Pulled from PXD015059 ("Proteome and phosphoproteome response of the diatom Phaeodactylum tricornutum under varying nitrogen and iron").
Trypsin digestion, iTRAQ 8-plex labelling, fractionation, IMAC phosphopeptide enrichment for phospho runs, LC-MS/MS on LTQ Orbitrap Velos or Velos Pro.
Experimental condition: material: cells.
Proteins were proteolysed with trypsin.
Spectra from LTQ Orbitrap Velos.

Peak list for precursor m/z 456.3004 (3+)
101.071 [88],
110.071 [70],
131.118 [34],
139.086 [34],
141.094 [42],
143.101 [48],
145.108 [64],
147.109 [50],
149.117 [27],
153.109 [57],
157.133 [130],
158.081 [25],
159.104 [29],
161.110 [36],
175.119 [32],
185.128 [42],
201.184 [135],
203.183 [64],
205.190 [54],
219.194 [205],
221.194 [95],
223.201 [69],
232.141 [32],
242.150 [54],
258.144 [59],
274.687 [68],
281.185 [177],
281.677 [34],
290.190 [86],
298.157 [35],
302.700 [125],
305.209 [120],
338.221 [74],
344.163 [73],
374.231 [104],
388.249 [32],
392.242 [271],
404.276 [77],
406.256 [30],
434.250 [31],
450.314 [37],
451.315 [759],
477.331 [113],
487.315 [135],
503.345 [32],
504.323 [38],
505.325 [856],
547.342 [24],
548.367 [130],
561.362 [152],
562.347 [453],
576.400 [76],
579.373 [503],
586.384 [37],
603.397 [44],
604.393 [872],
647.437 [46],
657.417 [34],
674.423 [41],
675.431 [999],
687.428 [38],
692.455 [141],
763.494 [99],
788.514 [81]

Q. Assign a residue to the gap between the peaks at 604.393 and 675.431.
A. Observed difference: 71.038. Matching residue: alanine (A). Residue mass: 71.037.

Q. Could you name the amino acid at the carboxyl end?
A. K, that is, lysine.

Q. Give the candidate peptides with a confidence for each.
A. (itraq8)-SLVAIQK(itraq8) (confidence 0.99)

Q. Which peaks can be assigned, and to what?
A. 451.315 [y1], 579.373 [y2], 290.190 [y2(2+)], 692.455 [y3], 763.494 [y4], 392.242 [b1], 505.325 [b2], 604.393 [b3], 675.431 [b4], 788.514 [b5], 561.362 [y2-18], 562.347 [y2-17], 281.677 [y2-17(2+)], 338.221 [y3-17(2+)], 487.315 [b2-18], 586.384 [b3-18], 657.417 [b4-18], 477.331 [a2], 576.400 [a3], 647.437 [a4], 157.133 [AI-28 internal], 185.128 [AI internal], 242.150 [IQ internal], 101.071 [Imm-Q], 305.209 [cleaved tag]